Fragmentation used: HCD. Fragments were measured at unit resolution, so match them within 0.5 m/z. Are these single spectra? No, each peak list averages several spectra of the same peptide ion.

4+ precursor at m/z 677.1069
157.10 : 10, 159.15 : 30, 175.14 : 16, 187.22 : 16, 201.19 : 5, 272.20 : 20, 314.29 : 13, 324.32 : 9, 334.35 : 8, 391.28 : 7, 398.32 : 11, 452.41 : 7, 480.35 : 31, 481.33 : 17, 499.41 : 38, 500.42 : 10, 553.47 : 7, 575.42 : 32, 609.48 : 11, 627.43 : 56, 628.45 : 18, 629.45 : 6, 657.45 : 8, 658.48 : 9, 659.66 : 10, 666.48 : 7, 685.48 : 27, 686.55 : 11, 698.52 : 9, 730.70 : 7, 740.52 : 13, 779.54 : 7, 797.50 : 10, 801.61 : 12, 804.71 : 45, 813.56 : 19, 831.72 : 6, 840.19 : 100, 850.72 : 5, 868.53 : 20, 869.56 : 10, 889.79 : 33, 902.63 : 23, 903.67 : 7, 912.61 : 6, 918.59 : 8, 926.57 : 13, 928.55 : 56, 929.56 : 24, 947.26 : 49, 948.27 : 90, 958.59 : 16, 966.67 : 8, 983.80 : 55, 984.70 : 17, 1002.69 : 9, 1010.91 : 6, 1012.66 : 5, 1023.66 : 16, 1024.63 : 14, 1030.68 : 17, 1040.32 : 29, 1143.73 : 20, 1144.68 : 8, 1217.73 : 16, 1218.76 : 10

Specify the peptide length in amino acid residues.
23 amino acid residues.

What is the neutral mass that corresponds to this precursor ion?
2704.398 Da, found by subtracting 1.00728 from the m/z and multiplying the difference by 4.

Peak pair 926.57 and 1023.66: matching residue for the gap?
The distance between the peaks is 97.09, which fits the residue mass of proline (P), 97.05.

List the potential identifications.
- RQLTWQDVAAYRPPPDALFAHPR - 0.99

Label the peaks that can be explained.
y(1)-H2O: 157.10
immonium W: 159.15
y(1): 175.14
y(2): 272.20
y(5)^2: 314.29
y(3)-H2O: 391.28
b(3): 398.32
y(4): 480.35
b(4): 499.41
b(4) M+1: 500.42
y(11)^2 or y(5)-H2O: 609.48
y(5): 627.43
y(5) M+1: 628.45
a(5): 657.45
b(5): 685.48
b(5) M+1: 686.55
y(6): 740.52
y(14)^2: 804.71
b(6): 813.56
y(15)^2: 840.19
y(22)^3: 850.72
y(16)^2: 889.79
y(8): 926.57
b(7): 928.55
b(7) M+1: 929.56
y(17)^2: 947.26
b(16)^2: 948.27
b(17)^2: 983.80
y(9): 1023.66
b(18)^2: 1040.32
y(11) or b(21)^2: 1217.73

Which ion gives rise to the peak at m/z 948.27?
m/z 948.27 is due to b(16)^2, that is, the first 16 residues (RQLTWQDVAAYRPPPD), charge 2+.